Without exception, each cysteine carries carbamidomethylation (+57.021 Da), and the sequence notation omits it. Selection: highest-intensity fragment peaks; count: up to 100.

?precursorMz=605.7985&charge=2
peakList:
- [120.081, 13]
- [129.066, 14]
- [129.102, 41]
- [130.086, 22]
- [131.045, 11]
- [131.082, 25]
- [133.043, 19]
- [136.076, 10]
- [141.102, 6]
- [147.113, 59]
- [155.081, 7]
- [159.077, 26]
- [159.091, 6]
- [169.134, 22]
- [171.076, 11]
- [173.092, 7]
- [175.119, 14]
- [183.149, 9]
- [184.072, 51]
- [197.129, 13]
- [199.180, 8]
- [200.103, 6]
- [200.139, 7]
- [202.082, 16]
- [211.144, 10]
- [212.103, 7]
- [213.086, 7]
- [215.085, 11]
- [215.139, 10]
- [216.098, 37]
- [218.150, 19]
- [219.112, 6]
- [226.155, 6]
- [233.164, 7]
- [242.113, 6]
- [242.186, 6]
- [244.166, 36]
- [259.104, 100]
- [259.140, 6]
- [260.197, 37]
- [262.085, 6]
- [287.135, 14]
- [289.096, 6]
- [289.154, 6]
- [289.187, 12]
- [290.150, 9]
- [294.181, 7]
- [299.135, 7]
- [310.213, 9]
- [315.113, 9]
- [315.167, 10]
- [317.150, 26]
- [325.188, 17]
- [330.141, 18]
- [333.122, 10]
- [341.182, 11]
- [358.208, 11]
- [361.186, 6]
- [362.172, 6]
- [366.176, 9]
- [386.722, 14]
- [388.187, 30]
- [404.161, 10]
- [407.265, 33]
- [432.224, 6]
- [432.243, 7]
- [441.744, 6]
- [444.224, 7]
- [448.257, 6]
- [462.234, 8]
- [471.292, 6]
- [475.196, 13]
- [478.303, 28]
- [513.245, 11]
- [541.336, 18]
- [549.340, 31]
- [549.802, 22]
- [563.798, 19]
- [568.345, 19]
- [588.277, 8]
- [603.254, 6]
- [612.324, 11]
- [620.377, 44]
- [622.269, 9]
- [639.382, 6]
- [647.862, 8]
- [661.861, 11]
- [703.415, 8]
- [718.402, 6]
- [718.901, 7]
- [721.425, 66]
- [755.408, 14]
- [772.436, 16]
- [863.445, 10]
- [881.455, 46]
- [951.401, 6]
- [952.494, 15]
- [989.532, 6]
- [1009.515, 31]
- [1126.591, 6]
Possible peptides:
- (+43.01)-SAGACTAAAFLK: 99%
Modifications: carbamylation on the N-terminus
Chemical formula: C51H83N15O17S
Calculated mass: 1209.5812 Da
Error: +1.0 ppm
Explained intensity: 52%
Source protein: Cytosol aminopeptidase (LAP3, P28838)
Protein positions: 458-469
Taxon: Homo sapiens
Measured neutral mass: 1209.582 Da
Labelled peaks:
- immonium F, 120.08
- internal AG, 129.07
- y1-H2O, 129.10
- y1-NH3, 130.09
- b1, 131.05
- immonium C(cam), 133.04
- y1, 147.11
- internal TA-H2O, 155.08
- internal TA, 173.09
- b2-H2O, 184.07
- internal AGA, 200.10
- b2, 202.08
- internal AF, 219.11
- y2-H2O, 242.19
- b3, 259.10
- y2, 260.20
- internal CT, 262.09
- internal GAC, 289.10
- internal AAF, 290.15
- internal ACT-H2O, 315.11
- internal TAAA, 315.17
- b4, 330.14
- internal ACT, 333.12
- internal AAAF, 361.19
- internal ACTA, 404.16
- y3, 407.27
- y8-H2O^2, 432.22
- y4, 478.30
- y5, 549.34
- y6, 620.38
- y7-H2O, 703.42
- y7, 721.43
- y8-H2O, 863.45
- y8, 881.46
- b10, 951.40
- y9, 952.49
- y10, 1009.52

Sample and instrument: The sample derives from Homo sapiens. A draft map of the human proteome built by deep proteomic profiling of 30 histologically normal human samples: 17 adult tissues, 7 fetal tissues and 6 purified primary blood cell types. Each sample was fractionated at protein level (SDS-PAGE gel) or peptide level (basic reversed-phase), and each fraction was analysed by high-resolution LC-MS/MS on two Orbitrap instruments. The sample: clinical group: histologically normal; time: adult; material: CD4+ T cells; extract: basic reversed-phase peptide fractionation; method: basic reversed-phase fractionation, LTQ Orbitrap Elite; fraction: 07. Peptides were generated by digestion with trypsin. Spectra were acquired by HCD fragmentation.